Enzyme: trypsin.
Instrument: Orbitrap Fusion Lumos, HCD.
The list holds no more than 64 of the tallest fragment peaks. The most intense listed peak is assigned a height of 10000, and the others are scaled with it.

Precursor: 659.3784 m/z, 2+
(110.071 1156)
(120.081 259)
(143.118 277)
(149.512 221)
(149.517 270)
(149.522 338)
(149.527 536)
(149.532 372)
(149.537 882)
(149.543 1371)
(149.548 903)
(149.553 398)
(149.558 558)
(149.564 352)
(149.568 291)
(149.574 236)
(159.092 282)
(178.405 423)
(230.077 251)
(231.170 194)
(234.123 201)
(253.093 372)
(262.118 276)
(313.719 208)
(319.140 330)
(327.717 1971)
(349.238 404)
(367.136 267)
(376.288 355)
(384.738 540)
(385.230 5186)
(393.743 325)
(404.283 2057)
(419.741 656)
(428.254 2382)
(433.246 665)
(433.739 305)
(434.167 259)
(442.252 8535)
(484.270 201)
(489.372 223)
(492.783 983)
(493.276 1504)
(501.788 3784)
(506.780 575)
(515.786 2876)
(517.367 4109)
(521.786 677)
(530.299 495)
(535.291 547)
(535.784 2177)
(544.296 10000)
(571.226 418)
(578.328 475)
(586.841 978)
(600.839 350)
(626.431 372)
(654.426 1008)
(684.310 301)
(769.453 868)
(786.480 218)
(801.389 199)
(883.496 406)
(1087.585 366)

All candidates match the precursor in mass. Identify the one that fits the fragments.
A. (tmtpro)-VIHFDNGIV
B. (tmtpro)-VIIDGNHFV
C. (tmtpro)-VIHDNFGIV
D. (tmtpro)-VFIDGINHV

Candidate C. The counts of b and y ions that match are 9 for A, 4 for B, 13 for C and 2 for D.

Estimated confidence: very strong
Matched peaks: 544.296 b7++, 442.252 b5++, 385.230 b4++, 517.367 b2, 515.786 b6++, 535.784 b7-NH3++, 404.283 b1, 110.071 imm(H), 654.426 b3, 769.453 b4, 433.246 b5-H2O++, 506.780 b6-H2O++, 535.291 b7-H2O++, 883.496 b5, 253.093 internal HD, 626.431 a3, 1087.585 b7, 376.288 a1, 600.839 b8++, 319.140 internal NFG, 433.739 b5-NH3++, 262.118 internal NF, 367.136 internal HDN, 120.081 imm(F), 434.167 internal DNFG, 230.077 internal DN, 489.372 a2, 234.123 internal NF-CO, 801.389 y7, 231.170 y2